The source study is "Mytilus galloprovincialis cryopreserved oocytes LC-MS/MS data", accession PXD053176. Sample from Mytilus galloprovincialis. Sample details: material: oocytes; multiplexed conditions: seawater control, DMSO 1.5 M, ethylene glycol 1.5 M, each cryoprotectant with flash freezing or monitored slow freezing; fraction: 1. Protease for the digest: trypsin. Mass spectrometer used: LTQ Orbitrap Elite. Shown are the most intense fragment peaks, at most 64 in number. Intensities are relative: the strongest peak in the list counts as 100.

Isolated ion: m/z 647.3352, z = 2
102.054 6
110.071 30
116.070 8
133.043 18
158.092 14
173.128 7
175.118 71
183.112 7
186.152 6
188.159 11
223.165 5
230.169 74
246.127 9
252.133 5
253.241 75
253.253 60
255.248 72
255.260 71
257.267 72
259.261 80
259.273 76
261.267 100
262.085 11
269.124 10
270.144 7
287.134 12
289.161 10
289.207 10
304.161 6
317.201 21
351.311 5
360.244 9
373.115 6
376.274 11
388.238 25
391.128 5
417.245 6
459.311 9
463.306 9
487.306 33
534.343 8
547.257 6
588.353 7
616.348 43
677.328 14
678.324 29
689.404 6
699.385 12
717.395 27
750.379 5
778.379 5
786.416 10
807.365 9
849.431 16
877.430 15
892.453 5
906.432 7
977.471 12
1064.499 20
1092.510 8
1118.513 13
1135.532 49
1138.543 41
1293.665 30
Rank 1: (tmt)-SAVETC(cam)IER
Confidence in the match: near certain
Other contenders: none in contention
PTMs: a TMT 6/10/11-plex tag on the N-terminus and carbamidomethylation on C6
Formula: C50[13C]4H93N14[15N]O19S
Calculated monoisotopic mass: 1292.6597 Da
Error: -3.0 ppm
Share of listed intensity explained: 36%
Annotation:
102.054 6 imm(E)
110.071 30 ?
116.070 8 ?
133.043 18 imm(C(cam))
158.092 14 y1-NH3
173.128 7 ?
175.118 71 y1
183.112 7 ?
186.152 6 ?
188.159 11 ?
223.165 5 ?
230.169 74 cleaved tag
246.127 9 ?
252.133 5 ?
253.241 75 ?
253.253 60 ?
255.248 72 ?
255.260 71 ?
257.267 72 ?
259.261 80 ?
259.273 76 ?
261.267 100 ?
262.085 11 ?
269.124 10 ?
270.144 7 ?
287.134 12 y2-NH3
289.161 10 ?
289.207 10 a1
304.161 6 y2
317.201 21 b1
351.311 5 ?
360.244 9 a2
373.115 6 int ETC(cam)-H2O
376.274 11 ?
388.238 25 b2
391.128 5 int ETC(cam)
417.245 6 y3
459.311 9 a3
463.306 9 ?
487.306 33 b3
534.343 8 ?
547.257 6 ?
588.353 7 a4
616.348 43 b4
677.328 14 ?
678.324 29 y5
689.404 6 a5
699.385 12 b5-H2O
717.395 27 b5
750.379 5 ?
778.379 5 ?
786.416 10 ?
807.365 9 y6
849.431 16 a6
877.430 15 b6
892.453 5 ?
906.432 7 y7
977.471 12 y8
1064.499 20 ?
1092.510 8 ?
1118.513 13 ?
1135.532 49 ?
1138.543 41 ?
1293.665 30 precursor